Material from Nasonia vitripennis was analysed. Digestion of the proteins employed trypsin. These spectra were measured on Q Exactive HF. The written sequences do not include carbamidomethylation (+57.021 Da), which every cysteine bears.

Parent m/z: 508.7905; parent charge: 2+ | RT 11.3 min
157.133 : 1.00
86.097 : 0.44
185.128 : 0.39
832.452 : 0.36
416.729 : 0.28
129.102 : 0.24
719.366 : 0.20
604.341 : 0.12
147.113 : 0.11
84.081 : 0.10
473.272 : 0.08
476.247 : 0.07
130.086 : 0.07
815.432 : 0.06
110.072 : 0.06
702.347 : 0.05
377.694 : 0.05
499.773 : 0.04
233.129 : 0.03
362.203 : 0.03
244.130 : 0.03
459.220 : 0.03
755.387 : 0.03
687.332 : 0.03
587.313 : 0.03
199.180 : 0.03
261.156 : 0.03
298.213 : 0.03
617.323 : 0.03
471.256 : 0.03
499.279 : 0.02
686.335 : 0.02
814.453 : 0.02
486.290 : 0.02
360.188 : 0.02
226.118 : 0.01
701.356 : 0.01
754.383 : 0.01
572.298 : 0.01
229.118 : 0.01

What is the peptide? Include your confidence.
{"AILDKNTNK": "very high, 99%"}

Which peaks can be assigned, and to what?
| m/z | ion |
|---|---|
| 147.113 | y1 |
| 261.156 | y2 |
| 362.203 | y3 |
| 476.247 | y4 |
| 604.341 | y5 |
| 719.366 | y6 |
| 360.188 | y6++ |
| 832.452 | y7 |
| 416.729 | y7++ |
| 473.272 | y8++ |
| 185.128 | b2 |
| 298.213 | b3 |
| 129.102 | y1-H2O |
| 130.086 | y1-NH3 |
| 244.130 | y2-NH3 |
| 459.220 | y4-NH3 |
| 587.313 | y5-NH3 |
| 701.356 | y6-H2O |
| 702.347 | y6-NH3 |
| 815.432 | y7-NH3 |
| 157.133 | a2 |
| 229.118 | internal LD |
| 471.256 | internal LDKN |
| 84.081 | imm. K-NH3 |
| 86.097 | imm. L/I |

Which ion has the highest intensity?
The peak at m/z 157.133 is the ion a2, which here means the first 2 residues (AI), charge 1+, minus CO.